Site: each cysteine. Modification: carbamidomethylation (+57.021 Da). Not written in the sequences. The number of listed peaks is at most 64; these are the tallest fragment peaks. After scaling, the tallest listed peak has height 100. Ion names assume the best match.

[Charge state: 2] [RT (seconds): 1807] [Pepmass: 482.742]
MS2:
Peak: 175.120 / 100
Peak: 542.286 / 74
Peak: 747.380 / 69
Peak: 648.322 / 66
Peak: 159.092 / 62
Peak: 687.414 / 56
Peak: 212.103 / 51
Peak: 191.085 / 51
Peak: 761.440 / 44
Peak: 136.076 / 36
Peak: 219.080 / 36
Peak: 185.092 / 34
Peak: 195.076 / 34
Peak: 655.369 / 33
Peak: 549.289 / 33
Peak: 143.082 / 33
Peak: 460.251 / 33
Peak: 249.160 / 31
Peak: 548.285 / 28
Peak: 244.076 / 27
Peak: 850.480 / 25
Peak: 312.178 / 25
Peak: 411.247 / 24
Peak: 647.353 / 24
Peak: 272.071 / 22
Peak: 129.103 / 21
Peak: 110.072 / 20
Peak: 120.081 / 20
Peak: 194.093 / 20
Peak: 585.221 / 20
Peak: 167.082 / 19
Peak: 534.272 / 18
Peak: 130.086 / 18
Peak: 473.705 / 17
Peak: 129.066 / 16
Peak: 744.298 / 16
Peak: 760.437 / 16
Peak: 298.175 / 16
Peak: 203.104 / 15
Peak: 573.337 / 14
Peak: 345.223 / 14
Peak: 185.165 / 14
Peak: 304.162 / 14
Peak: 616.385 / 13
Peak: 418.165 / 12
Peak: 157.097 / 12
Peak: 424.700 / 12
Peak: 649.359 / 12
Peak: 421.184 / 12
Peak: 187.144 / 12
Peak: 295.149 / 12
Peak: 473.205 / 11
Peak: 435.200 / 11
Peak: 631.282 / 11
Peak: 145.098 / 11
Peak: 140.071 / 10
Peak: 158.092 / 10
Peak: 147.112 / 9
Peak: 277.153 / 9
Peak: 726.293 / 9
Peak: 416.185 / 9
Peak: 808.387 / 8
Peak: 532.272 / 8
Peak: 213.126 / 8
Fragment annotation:
F immonium	120.081
a2	129.103
b2	157.097
y1-NH3	158.092
y1	175.120
b3	304.162
y4	532.272
y6	808.387
Best hit: GVFEIDER - 0.90
Mods: none | Calculated monoisotopic mass: 963.4662 Da | Intensity explained: 12% | Bond coverage: 4 of 7 | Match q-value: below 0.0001 | Source protein: Cadherin EGF LAG seven-pass G-type receptor 1 (CELSR1, F1N6Y9) | Residues: 418-425 | Observed mass: 963.469 Da | Residues whose order the peaks leave open: G1-V2, I5-E7
Another precursor seems to contribute: TTLVIMER [z=2] - b2 203.104, y3 435.200, y4 548.285, y5 647.353, y6 760.437

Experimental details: The origin of the sample is Bos taurus. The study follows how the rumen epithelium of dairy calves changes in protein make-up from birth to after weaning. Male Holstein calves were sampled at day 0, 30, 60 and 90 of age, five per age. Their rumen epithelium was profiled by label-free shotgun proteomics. Sample details: strain: Holstein; material: rumen epithelium. Digested with trypsin. Mass spectrometer: Q Exactive HF. Fragmentation method: HCD.